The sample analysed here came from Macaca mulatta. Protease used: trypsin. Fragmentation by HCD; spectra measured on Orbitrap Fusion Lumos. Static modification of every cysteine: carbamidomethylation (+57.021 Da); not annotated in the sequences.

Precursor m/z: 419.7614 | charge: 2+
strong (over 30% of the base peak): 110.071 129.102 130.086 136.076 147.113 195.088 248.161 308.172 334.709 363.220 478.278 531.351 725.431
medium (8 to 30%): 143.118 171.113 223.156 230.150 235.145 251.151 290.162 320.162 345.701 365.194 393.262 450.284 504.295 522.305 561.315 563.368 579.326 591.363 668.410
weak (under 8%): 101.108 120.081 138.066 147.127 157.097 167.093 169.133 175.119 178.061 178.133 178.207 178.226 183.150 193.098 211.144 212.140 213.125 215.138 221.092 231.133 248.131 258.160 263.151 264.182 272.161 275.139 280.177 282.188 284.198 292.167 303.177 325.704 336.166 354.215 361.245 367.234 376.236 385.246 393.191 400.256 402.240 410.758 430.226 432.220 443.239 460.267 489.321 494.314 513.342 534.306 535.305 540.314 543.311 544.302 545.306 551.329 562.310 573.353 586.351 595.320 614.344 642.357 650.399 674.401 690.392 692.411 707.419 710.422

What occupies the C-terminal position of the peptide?
K = lysine.

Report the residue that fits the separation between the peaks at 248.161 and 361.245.
The gap equals 113.084 and corresponds to leucine or isoleucine (L/I), which has a residue mass of 113.084.

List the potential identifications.
1. LGHLGITK - confident

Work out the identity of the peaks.
101.108: Imm-K
110.071: Imm-H
129.102: y1-H2O
130.086: y1-NH3
143.118: a2
147.113: y1
167.093: int. GH-CO
171.113: b2
195.088: int. GH
215.138: int. IT
223.156: int. HL-CO
230.150: y2-H2O
231.133: y2-NH3
248.161: y2
251.151: int. HL
272.161: int. GIT
280.177: a3
284.198: int. LGI
290.162: b3-H2O
308.172: b3
325.704: y6-H2O++
334.709: y6++
354.215: y7-H2O++
361.245: y3
363.220: y7++
365.194: int. GHLG
385.246: int. LGIT
400.256: y4-H2O
410.758: prec-H2O++
450.284: a5
460.267: b5-H2O
478.278: b5
513.342: y5-H2O
531.351: y5
563.368: a6
573.353: b6-H2O
591.363: b6
650.399: y6-H2O
668.410: y6
674.401: b7-H2O
692.411: b7
707.419: y7-H2O
725.431: y7

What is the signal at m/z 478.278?
The peak at m/z 478.278 comes from b5, that is, the first 5 residues (LGHLG), charge 1+.

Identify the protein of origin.
Alpha-1-antitrypsin (SERPINA1, F6U0C8), residues 367 to 374 (not unique: other genes encoding it, 1).

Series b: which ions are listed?
b2, b3, b5, b6 and b7.

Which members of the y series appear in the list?
y1, y2, y3, y5, y6 and y7.